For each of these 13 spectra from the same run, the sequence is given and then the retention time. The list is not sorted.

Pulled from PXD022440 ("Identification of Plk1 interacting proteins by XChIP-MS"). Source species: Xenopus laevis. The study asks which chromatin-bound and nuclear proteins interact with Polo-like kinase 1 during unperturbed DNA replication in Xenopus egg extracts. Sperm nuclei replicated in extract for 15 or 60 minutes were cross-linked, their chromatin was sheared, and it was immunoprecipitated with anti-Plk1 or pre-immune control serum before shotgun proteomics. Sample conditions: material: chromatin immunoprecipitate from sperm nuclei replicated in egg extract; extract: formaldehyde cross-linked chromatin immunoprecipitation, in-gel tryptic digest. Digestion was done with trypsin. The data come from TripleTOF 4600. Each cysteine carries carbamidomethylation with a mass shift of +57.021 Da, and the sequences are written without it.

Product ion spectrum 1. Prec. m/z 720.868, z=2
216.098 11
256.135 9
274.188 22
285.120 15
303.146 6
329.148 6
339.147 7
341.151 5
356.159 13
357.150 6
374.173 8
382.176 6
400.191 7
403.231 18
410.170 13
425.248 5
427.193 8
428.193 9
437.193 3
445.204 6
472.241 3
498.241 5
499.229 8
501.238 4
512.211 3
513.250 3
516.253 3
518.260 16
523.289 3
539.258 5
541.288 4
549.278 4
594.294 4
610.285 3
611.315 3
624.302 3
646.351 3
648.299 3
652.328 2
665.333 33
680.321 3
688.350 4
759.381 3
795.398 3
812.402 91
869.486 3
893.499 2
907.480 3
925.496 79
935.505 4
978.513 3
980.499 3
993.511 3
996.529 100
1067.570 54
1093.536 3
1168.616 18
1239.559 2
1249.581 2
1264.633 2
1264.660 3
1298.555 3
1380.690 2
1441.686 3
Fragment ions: 274.188 is y2, 403.231 is y3, 518.260 is y4, 665.333 is y5, 812.402 is y6, 925.496 is y7, 996.529 is y8, 1067.570 is y9, 1168.616 is y10, 374.173 is b4, 445.204 is b5, 516.253 is b6, 501.238 is y4-NH3, 648.299 is y5-NH3, 907.480 is y7-H2O, 978.513 is y8-H2O, 1264.633 is y11-H2O, 356.159 is b4-H2O, 357.150 is b4-NH3, 427.193 is b5-H2O, 498.241 is b6-H2O, 499.229 is b6-NH3, 611.315 is b7-H2O, 759.381 is b8-NH3, 1249.581 is b12-NH3, 216.098 is internal NT
Peptide matches:
  ASNTAALFFDEVR (near certain)
Eluted at 114.5 min

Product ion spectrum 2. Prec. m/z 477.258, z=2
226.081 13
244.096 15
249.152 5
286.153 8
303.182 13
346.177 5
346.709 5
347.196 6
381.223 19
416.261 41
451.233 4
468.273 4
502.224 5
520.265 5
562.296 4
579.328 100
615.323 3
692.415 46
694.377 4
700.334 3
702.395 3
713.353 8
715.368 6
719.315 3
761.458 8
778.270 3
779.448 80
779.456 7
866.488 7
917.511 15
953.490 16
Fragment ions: 303.182 is y2, 416.261 is y3, 579.328 is y4, 692.415 is y5, 346.709 is y5++, 779.448 is y6, 866.488 is y7, 286.153 is y2-NH3, 562.296 is y4-NH3, 381.223 is y6-H2O++, 244.096 is b3-H2O
Peptide matches:
  SSSLYLQR (near certain)
Eluted at 45.8 min

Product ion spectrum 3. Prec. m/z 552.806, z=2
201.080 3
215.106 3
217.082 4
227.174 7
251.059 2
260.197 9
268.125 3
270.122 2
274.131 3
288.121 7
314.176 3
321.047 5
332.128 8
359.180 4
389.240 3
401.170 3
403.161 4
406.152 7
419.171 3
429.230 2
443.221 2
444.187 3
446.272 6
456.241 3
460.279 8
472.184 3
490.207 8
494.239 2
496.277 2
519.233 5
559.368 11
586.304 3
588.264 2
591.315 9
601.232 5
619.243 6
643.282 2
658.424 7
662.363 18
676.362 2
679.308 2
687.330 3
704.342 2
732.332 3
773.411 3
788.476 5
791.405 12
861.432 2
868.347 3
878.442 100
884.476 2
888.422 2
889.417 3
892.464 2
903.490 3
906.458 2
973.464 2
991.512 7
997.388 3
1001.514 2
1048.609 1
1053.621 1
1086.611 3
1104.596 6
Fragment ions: 260.197 is y2, 389.240 is y3, 460.279 is y4, 591.315 is y5, 662.363 is y6, 791.405 is y7, 878.442 is y8, 991.512 is y9, 227.174 is b2, 496.277 is b5-H2O, 1104.596 is prec, 217.082 is internal SE, 288.121 is internal SEA, 332.128 is internal EAM
Peptide matches:
  LISEAMAELK (near certain)
Eluted at 88.5 min

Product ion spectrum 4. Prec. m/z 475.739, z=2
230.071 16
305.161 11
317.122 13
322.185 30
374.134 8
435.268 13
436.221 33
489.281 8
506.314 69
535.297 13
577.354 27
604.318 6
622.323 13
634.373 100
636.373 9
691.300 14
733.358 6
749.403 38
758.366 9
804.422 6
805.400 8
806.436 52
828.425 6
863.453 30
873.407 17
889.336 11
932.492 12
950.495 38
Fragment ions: 322.185 is y2, 435.268 is y3, 506.314 is y4, 577.354 is y5, 634.373 is y6, 749.403 is y7, 806.436 is y8, 863.453 is y9, 374.134 is b5, 305.161 is y2-NH3, 489.281 is y4-NH3, 758.366 is b9-H2O
Peptide matches:
  SGGDGAALFR (near certain)
Eluted at 55.0 min

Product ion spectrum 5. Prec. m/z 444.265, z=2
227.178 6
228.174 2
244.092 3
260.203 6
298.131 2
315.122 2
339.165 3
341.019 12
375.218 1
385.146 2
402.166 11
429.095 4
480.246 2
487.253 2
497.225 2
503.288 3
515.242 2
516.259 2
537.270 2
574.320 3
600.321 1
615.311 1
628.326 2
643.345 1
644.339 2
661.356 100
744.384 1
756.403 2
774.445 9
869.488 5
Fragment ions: 260.203 is y2, 375.218 is y3, 503.288 is y4, 574.320 is y5, 661.356 is y6, 774.445 is y7, 227.178 is b2, 628.326 is b6, 643.345 is y6-H2O, 644.339 is y6-NH3, 402.166 is internal SAQD
Peptide matches:
  LISAQDIK (near certain)
Eluted at 51.7 min

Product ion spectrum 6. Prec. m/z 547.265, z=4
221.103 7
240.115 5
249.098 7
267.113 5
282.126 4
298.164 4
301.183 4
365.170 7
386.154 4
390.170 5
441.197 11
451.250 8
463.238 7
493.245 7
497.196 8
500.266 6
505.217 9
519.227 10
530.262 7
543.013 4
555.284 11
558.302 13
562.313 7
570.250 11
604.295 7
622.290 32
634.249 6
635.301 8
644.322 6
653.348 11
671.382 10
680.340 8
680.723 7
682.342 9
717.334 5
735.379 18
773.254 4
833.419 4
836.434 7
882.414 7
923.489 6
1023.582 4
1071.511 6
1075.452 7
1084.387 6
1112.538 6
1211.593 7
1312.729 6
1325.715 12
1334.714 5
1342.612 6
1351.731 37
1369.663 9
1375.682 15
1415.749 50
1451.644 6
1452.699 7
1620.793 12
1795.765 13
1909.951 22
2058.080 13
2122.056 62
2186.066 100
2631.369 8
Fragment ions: 493.245 is y4, 622.290 is y5, 735.379 is y6, 836.434 is y7, 1415.749 is y12, 1909.951 is y16, 680.340 is y17+++, 390.170 is b3, 634.249 is b5, 386.154 is b6++, 1451.644 is b12, 1351.731 is y12-CH4SO, 441.197 is b4-CH4SO, 717.334 is b12-H2O++, 543.013 is prec-NH3++++
Peptide matches:
  M(ox)ELDEHPRPQTTLEQM(ox)AK (near certain)
Eluted at 43.5 min

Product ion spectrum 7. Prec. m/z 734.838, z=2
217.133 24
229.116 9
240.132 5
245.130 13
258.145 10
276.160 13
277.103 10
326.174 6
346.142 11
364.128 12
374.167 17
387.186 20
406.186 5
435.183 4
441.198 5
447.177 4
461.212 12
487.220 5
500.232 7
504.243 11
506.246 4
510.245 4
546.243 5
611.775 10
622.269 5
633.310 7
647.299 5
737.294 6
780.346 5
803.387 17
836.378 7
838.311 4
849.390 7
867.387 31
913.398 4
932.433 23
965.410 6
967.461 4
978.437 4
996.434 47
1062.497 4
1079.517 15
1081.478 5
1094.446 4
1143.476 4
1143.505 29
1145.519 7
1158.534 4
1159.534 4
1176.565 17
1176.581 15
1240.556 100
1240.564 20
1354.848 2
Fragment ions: 276.160 is y2, 633.310 is y5, 780.346 is y6, 867.387 is y7, 996.434 is y8, 1143.476 is y9, 1240.556 is y10, 229.116 is b2, 326.174 is b3, 965.410 is b8, 258.145 is y2-H2O, 387.186 is y3-H2O, 803.387 is y7-CH4SO, 849.390 is y7-H2O, 932.433 is y8-CH4SO, 978.437 is y8-H2O, 611.775 is y10-H2O++, 245.130 is internal PF, 461.212 is internal PFES, 737.294 is internal PFESM(ox)E
Peptide matches:
  DLPFESM(ox)EVEEK (near certain)
Eluted at 91.7 min

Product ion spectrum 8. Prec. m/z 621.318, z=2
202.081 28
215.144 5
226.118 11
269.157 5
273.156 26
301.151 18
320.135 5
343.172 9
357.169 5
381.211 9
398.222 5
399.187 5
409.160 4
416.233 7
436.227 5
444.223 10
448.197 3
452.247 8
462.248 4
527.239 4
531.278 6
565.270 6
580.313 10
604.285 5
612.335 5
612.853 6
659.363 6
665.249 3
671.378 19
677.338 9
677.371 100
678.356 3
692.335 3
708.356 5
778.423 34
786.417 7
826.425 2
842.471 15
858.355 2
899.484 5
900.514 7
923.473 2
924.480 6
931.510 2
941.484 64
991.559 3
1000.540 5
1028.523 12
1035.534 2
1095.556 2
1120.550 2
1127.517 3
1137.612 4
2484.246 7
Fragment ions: 381.211 is y3, 452.247 is y4, 580.313 is y6, 677.371 is y7, 778.423 is y8, 941.484 is y9, 202.081 is b3, 301.151 is b4, 565.270 is b6, 659.363 is y7-H2O, 923.473 is y9-H2O, 273.156 is a4, 226.118 is internal PGA
Peptide matches:
  SGGVYTPGAAFSK (near certain)
Eluted at 66.5 min

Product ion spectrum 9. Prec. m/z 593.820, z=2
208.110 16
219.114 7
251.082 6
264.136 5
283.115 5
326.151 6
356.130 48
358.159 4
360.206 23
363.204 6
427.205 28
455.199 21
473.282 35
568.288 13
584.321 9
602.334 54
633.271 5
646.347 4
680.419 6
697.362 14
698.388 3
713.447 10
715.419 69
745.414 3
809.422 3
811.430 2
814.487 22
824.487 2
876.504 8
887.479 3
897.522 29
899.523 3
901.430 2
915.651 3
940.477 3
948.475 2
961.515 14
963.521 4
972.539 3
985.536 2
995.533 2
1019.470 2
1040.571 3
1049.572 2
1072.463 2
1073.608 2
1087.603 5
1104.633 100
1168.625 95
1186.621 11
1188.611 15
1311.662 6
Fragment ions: 360.206 is y3, 473.282 is y4, 602.334 is y5, 715.419 is y6, 814.487 is y7, 961.515 is y8, 584.321 is y5-H2O, 698.388 is y6-NH3, 897.522 is y8-CH4SO, 1040.571 is y9-H2O, 208.110 is b2-H2O, 356.130 is b3-NH3, 455.199 is b4-NH3, 568.288 is b5-NH3, 809.422 is b7-H2O
Peptide matches:
  QPM(ox)VLEIGQR (near certain)
Eluted at 69.2 min

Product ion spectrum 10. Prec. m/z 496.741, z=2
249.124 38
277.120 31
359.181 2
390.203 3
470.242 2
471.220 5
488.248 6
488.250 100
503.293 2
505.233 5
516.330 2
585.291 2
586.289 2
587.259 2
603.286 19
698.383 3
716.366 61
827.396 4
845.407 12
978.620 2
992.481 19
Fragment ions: 488.248 is y4, 603.286 is y5, 716.366 is y6, 845.407 is y7, 277.120 is b2, 390.203 is b3, 505.233 is b4, 470.242 is y4-H2O, 471.220 is y4-NH3, 827.396 is y7-H2O, 249.124 is a2, 992.481 is prec
Peptide matches:
  FELDPSER (near certain)
Eluted at 66.1 min

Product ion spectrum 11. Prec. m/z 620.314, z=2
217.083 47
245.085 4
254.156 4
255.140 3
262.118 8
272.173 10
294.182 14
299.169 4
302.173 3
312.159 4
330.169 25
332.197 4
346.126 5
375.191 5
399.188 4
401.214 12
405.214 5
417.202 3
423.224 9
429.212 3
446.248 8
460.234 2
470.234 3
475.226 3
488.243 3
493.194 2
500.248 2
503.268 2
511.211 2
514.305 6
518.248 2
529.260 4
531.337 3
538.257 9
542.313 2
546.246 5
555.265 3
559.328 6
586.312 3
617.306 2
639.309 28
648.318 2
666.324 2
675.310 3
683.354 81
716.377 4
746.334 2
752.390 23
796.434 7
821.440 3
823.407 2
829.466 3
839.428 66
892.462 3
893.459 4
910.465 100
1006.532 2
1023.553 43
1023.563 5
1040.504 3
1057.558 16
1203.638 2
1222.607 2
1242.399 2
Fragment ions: 294.182 is y2, 423.224 is y3, 538.257 is y4, 639.309 is y5, 752.390 is y6, 839.428 is y7, 910.465 is y8, 1023.553 is y9, 217.083 is b2, 330.169 is b3, 401.214 is b4, 488.243 is b5, 405.214 is y3-H2O, 892.462 is y8-H2O, 1006.532 is y9-NH3, 503.268 is y9-H2O++, 312.159 is b3-H2O, 470.234 is b5-H2O, 302.173 is a3, 346.126 is internal TDE, 417.202 is internal SLTD
Peptide matches:
  SEIASLTDEFK (near certain)
Eluted at 97.7 min

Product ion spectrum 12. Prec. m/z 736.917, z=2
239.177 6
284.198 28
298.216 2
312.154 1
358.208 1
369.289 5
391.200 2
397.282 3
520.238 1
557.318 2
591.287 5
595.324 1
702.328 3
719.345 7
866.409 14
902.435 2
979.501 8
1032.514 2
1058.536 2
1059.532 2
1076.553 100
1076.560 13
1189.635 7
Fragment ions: 391.200 is y3, 520.238 is y4, 591.287 is y5, 719.345 is y6, 866.409 is y7, 979.501 is y8, 1076.553 is y9, 1189.635 is y10, 595.324 is y10++, 284.198 is b3, 397.282 is b4, 702.328 is y6-NH3, 1058.536 is y9-H2O, 1059.532 is y9-NH3, 369.289 is a4, 298.216 is internal ALL, 557.318 is internal PLFQA
Peptide matches:
  VALLPLFQAETDR (near certain)
Eluted at 140.8 min

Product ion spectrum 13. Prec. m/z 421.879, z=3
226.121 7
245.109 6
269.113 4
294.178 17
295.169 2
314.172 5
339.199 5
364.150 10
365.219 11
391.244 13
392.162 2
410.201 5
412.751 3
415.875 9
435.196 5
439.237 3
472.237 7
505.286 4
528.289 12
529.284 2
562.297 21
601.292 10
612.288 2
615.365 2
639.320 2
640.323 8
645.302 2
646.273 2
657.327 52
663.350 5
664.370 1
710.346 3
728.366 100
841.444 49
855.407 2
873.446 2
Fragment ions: 294.178 is y2, 505.286 is y4, 562.297 is y5, 663.350 is y6, 472.237 is b4, 601.292 is b5, 226.121 is b2-H2O, 339.199 is b3-H2O, 415.875 is prec-H2O+++
Peptide matches:
  DKLDETGNPFK (near certain)
Eluted at 55.6 min